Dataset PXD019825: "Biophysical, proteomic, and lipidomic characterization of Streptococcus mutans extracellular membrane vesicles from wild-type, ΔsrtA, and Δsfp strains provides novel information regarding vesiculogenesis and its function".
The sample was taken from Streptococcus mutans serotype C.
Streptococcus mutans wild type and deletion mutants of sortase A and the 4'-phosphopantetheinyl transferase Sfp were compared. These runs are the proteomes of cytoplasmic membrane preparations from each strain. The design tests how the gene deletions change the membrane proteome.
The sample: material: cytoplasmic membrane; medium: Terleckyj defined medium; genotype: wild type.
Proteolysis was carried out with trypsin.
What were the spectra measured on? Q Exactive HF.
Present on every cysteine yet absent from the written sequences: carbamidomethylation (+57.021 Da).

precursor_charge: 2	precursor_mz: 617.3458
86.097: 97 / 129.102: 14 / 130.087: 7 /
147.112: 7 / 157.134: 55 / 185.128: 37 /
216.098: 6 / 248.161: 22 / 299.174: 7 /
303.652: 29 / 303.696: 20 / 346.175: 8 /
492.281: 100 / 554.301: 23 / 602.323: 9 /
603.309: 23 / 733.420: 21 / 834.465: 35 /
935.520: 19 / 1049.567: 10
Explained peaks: 147.11: y1 +K | 248.16: y2 +T | 492.28: y4 +PF | 733.42: y6 +LQ | 834.47: y7 +T | 935.52: y8 +T | 1049.57: y9 +N | 185.13: b2 +LA | 299.17: b3 +N | 129.10: y1-H2O | 130.09: y1-NH3 | 602.32: y5-H2O | 603.31: y5-NH3 | 157.13: a2 | 216.10: int NT | 346.18: int PFT | 86.10: Imm-L/I
Proposed sequence: LANTTLQPFTK
Match confidence: 99%
Source protein: Site-specific DNA-methyltransferase (adenine-specific) (IGS65_005405, A0AAX1K0S4) | Protein positions: 7-17 | Neutral mass: 1232.677 Da